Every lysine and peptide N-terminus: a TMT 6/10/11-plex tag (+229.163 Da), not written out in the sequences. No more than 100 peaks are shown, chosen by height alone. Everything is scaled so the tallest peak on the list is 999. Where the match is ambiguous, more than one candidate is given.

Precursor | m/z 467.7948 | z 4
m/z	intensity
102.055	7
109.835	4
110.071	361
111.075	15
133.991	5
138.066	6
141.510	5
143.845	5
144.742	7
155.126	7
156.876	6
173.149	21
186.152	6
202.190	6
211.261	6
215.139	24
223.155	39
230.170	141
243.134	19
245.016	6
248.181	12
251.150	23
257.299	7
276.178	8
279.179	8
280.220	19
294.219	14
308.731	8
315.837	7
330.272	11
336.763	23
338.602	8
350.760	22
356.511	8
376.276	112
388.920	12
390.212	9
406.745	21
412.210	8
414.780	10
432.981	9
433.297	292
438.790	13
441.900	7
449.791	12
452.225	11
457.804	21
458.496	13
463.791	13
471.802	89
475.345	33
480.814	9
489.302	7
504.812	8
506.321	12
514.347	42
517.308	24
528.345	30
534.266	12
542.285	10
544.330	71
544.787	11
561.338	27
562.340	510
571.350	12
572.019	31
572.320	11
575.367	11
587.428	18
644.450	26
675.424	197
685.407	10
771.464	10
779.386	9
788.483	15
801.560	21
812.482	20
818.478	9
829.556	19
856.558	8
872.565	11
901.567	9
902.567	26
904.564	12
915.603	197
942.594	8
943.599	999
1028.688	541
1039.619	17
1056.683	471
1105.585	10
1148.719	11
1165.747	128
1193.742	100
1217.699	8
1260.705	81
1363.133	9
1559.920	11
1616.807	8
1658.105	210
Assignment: KIENIHIEGK
Confidence: 0.99
Modified residues: only the fixed ones | Precursor mass error: +0.1 ppm | Explained intensity: 78% | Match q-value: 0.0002 | From protein: AP-3 complex subunit beta-1 (AP3B1, Q7YRF1) | Organism: Canis lupus | Measured neutral mass: 1867.150 Da | Residues whose order the peaks leave open: none
Annotation:
376.28 → y1
433.30 → y2
562.34 → y3
675.42 → y4
812.48 → y5
406.75 → y5^2
1039.62 → y7
587.43 → b1
294.22 → b1^2
350.76 → b2^2
829.56 → b3
943.60 → b4
1056.68 → b5
1193.74 → b6
544.33 → y3-H2O
463.79 → b4-NH3^2
801.56 → a3
915.60 → a4
1028.69 → a5
1165.75 → a6
215.14 → IE-CO internal
223.16 → IH-CO internal
243.13 → IE internal
251.15 → IH internal
102.06 → imm(E)
110.07 → imm(H)
230.17 → cleaved tag
111.08 → imm(H) 13C

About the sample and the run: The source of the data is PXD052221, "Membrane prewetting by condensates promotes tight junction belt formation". The origin of the sample is Canis lupus familiaris. Recorded for this sample: strain: MDCK-II. Proteolysis was carried out with trypsin. Instrument = Orbitrap Fusion Lumos.